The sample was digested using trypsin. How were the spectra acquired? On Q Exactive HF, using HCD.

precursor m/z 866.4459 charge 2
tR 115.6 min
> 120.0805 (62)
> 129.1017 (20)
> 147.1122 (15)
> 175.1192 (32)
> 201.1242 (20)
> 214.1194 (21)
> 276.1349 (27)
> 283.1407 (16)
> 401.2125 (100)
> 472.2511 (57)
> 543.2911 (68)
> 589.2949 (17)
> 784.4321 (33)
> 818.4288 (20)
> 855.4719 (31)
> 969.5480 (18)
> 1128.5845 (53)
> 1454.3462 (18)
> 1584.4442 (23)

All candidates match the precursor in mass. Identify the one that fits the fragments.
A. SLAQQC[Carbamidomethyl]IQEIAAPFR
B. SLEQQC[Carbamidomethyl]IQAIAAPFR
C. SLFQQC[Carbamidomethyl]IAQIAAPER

Result: C, SLFQQC[Carbamidomethyl]IAQIAAPER. How many b and y ions match? 2 for A, 2 for B and 8 for C.

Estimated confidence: almost certain
Assignments:
| m/z | ion |
|---|---|
| 120.0805 | immonium F |
| 175.1192 | y1 |
| 201.1242 | b2 |
| 276.1349 | int FQ |
| 401.2125 | y3 |
| 472.2511 | y4 |
| 543.2911 | y5 |
| 784.4321 | y7 |
| 855.4719 | y8 |
| 1128.5845 | y10 |